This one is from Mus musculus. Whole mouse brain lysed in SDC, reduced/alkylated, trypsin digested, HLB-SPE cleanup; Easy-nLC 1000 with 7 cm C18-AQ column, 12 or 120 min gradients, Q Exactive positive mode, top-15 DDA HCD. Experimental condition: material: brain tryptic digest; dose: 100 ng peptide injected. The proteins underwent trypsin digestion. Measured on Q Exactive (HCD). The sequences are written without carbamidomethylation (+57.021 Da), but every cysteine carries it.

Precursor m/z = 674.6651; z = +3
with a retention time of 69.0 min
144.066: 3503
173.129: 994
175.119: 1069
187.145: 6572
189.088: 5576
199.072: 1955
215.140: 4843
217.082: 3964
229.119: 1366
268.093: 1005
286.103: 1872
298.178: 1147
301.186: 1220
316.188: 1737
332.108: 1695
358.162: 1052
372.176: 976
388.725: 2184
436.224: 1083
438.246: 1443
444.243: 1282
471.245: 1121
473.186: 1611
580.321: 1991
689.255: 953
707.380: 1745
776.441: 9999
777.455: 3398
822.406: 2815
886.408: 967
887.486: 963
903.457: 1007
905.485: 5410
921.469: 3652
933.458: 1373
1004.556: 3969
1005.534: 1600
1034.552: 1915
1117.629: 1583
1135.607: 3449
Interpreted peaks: 301.186: y3; 438.246: y4; 580.321: y6; 776.441: y8; 388.725: y8++; 905.485: y9; 1004.556: y10; 1117.629: y11; 903.457: y17++; 217.082: b2; 444.243: y9-H2O++; 199.072: b2-H2O; 286.103: b3-H2O; 189.088: a2; 229.119: internal VE; 332.108: internal SED; 358.162: internal VEE; 372.176: internal EEL; 471.245: internal VEEL; 473.186: internal EDVE
Peptide: DTSEDVEELVEPVAAHGPK, 0.90
Mods: none
Formula: C86H136N22O34
Calculated monoisotopic mass: 2020.9589 Da
Bond coverage: 8 of 18
Neutral mass: 2020.973 Da
Stretches of unproven order: D1-T2, S3-E8, P12-V13, G17-K19
Further peaks fit a co-eluting peptide: TLTIVDTGIGMTK, charge 2, m/z 675.38; its peaks: 215.140: b2; 316.188: b3; 436.224: y4; 707.380: y7; 822.406: y8; 921.469: y9; 1034.552: y10; 1135.607: y11